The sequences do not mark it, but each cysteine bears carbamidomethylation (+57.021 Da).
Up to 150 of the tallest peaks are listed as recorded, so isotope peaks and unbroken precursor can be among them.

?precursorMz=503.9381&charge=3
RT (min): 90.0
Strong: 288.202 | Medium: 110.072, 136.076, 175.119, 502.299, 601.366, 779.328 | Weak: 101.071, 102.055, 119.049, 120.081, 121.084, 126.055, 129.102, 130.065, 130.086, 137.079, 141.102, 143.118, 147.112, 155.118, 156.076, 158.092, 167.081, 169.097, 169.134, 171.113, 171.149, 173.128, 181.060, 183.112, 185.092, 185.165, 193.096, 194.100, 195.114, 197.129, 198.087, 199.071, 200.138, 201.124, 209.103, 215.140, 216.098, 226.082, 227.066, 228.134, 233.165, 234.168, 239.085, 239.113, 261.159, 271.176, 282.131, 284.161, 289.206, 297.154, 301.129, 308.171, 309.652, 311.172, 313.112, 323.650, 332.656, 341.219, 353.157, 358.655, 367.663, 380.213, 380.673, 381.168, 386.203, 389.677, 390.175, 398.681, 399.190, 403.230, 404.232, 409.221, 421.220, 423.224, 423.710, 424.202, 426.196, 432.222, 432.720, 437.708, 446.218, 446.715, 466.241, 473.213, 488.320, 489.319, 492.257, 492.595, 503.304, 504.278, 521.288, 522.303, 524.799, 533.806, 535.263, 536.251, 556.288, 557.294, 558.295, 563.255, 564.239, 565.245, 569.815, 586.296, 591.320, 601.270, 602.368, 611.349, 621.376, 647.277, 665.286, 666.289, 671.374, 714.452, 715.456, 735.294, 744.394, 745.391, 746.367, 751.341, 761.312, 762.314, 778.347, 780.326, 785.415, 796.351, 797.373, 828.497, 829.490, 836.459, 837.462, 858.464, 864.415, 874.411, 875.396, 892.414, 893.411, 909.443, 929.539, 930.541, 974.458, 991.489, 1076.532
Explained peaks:
y1 175.119
y2 288.202
y3 403.230
y4 502.299
y5 601.366
y6 714.452
y7 828.497
y8 929.539
y9 2+ 533.806
b7 796.351
b7 2+ 398.681
b8 909.443
y1-NH3 158.092
y2-NH3 271.176
y3-NH3 386.203
y9-H2O 2+ 524.799
b2-H2O 226.082
b2-NH3 227.066
b3-H2O 313.112
b4-H2O 426.196
b5-H2O 563.255
b5-NH3 564.239
b5-H2O 2+ 282.131
b6-NH3 665.286
b6-H2O 2+ 332.656
b7-H2O 778.347
b7-NH3 779.328
b7-H2O 2+ 389.677
b8-NH3 892.414
b8-H2O 2+ 446.218
b9-NH3 991.489
a1 101.071
a2 216.098
internal-SL-CO 173.128
internal-SL-H2O 183.112
internal-NI-CO 200.138
internal-SL 201.124
internal-NI 228.134
internal-HT 239.113
internal-HTN 353.157
internal-LHTN 466.241
immonium H 110.072
y2 isotope 289.206
b7-H2O 2+ isotope 390.175
y3 isotope 404.232
y4 isotope 503.304
b5-NH3 isotope 565.245
y5 isotope 602.368
b6-NH3 isotope 666.289
y6 isotope 715.456
b7-NH3 isotope 780.326
b8-NH3 isotope 893.411
y8 isotope 930.541
Sequences that fit: {"QDSLHTNIVVDIR": 0.99}
Calculated monoisotopic mass: 1508.7947 Da
Error: -1.5 ppm
Share of listed intensity explained: 58%
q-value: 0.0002
Measured neutral mass: 1508.792 Da
Residues whose order the peaks leave open: Q1-L4

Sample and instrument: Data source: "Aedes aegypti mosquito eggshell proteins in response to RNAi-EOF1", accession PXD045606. This sample is of Aedes aegypti aegypti origin. Recorded for this sample: material: eggshell from mature ovarian follicles; extract: 6 M guanidine hydrochloride extraction, gel band; time: 4 days after blood meal. The digesting enzyme was trypsin. The data come from Q Exactive Plus.